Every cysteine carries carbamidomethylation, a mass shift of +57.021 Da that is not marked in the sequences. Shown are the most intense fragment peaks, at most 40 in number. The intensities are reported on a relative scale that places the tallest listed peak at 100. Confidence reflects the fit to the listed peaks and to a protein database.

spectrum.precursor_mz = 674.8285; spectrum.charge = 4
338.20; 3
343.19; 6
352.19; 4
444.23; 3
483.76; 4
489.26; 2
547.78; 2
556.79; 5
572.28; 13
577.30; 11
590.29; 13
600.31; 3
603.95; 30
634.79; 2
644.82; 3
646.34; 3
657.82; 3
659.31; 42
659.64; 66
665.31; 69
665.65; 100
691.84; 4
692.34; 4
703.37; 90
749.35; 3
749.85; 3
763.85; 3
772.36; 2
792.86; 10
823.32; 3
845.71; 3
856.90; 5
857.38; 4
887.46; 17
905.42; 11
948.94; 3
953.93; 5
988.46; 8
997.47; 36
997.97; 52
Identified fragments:
577.30 → y(10)++
691.84 → y(13)++
749.35 → y(14)++
792.86 → y(15)++
856.90 → y(16)++
905.42 → y(17)++
603.95 → y(17)+++
948.94 → y(18)++
997.47 → y(19)++
665.31 → y(19)+++
590.29 → b(6)+
703.37 → b(7)+
352.19 → b(7)++
887.46 → b(9)+
444.23 → b(9)++
556.79 → b(11)++
600.31 → b(12)++
657.82 → b(13)++
772.36 → b(16)++
988.46 → y(19)-H2O++
572.28 → b(6)-H2O+
343.19 → b(7)-H2O++
483.76 → b(10)-H2O++
547.78 → b(11)-H2O++
763.85 → b(16)-NH3++
665.65 → y(19)+++ isotope
749.85 → y(14)++ isotope
997.97 → y(19)++ isotope
Peptide call: RGSTTSIPSPQSDGGDPNQPDDRLAK
Estimated probability: 0.90
Modifications: none | Molecular formula: C109H178N36O44 | Monoisotopic mass: 2695.2798 Da | Intensity explained: 78% | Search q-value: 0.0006 | From protein: Nucleotidyltransferase MB21D2 (Mb21d2, Q8C525) | Location: 368-393 | Organism: Mus musculus | Neutral mass: 2695.285 Da

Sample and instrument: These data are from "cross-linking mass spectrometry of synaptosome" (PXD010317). Sample species: Mus musculus. Cross-linking mass spectrometry with the MS-cleavable cross-linker DSSO was used to map protein-protein interactions and complex architecture in synaptosome and microsome fractions from mouse hippocampus and cerebellum. Each preparation was fractionated by strong cation exchange and the later, higher-charged fractions were analysed by LC-MS. Enzyme used for proteolysis: trypsin. Fragmentation by CID; spectra measured on LTQ Orbitrap Elite.